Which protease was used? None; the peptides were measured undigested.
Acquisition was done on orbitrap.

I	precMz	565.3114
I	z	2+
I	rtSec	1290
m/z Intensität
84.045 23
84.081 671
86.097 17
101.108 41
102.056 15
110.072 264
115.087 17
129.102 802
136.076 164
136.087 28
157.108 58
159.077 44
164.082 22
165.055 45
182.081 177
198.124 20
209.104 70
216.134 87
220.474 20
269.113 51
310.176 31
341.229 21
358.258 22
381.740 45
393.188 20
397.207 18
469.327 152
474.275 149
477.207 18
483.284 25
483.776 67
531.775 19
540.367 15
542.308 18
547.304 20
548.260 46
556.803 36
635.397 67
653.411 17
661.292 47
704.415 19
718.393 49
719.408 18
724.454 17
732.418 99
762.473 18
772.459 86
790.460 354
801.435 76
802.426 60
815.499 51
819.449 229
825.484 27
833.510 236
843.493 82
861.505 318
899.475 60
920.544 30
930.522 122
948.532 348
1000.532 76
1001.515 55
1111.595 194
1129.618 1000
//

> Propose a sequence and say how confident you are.
RIAKPSHASY
Match probability: 99%

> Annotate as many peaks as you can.
y_1 182.081, y_2 269.113, y_4 477.207, y_6 661.292, b_3 341.229, b_4 469.327, b_6 653.411, b_7 790.460, b_8 861.505, b_9 948.532, b_6-H2O 635.397, b_7-H2O 772.459, b_8-H2O 843.493, b_9-H2O 930.522, a_7 762.473, a_8 833.510, a_9 920.544, precursor-NH3++ 556.803, int(PSHA) 393.188, immonium K-NH3 84.081, immonium L/I 86.097, immonium K 101.108, immonium H 110.072, immonium Y 136.076

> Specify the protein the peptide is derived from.
Ras-associated and pleckstrin homology domains-containing protein 1 (RAPH1, Q70E73), residues 142 to 151.

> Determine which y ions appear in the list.
y1, y2, y4 and y6.